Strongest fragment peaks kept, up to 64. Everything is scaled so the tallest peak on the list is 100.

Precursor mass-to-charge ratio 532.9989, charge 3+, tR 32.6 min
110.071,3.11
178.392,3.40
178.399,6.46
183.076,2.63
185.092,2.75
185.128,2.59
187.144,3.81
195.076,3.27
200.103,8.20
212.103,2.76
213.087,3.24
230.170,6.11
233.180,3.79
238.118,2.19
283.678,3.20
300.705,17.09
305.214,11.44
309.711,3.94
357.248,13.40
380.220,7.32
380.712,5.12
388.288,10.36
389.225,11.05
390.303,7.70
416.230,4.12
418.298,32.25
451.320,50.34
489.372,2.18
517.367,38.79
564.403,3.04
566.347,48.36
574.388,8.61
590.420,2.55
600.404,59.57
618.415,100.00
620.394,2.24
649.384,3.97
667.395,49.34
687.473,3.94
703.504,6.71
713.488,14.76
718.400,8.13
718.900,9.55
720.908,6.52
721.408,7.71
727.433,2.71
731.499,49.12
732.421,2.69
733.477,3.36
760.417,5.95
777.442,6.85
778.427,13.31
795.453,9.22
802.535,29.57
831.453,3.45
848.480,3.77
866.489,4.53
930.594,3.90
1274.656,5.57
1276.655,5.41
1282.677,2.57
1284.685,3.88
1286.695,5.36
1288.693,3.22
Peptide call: (tmtpro)-LVTLAQTDK(tmtpro)
How sure: almost certain, 99%
Elemental formula: C59[13C]14H127N13[15N]4O21
Error: +0.3 ppm
Bond coverage: 8 of 8
Organism: Saccharomyces cerevisiae
Neutral mass: 1595.975 Da
Ions assigned:
m/z 618.42: b3
m/z 600.40: b3-18
m/z 451.32: y1
m/z 667.40: y3
m/z 731.50: b4
m/z 566.35: y2
m/z 517.37: b2
m/z 418.30: b1
m/z 802.54: b5
m/z 713.49: b4-18
m/z 778.43: y4-17
m/z 305.21: whole tag
m/z 389.23: y4-18^2
m/z 795.45: y4
m/z 200.10: internal-AQ
m/z 390.30: a1
m/z 777.44: y4-18
m/z 703.50: a4
m/z 866.49: y5
m/z 649.38: y3-18
m/z 930.59: b6
m/z 848.48: y5-18
m/z 283.68: y2^2
m/z 185.13: internal-LA
m/z 590.42: a3
m/z 489.37: a2

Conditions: The sample was sourced from Saccharomyces cerevisiae. Recorded for this sample: strain: W303; material: cells; genotype: wild type; medium: YEPD (yeast extract, peptone, glucose); method: TMT isobaric labelling. The enzyme used for digestion was trypsin. Method used for fragmentation: HCD.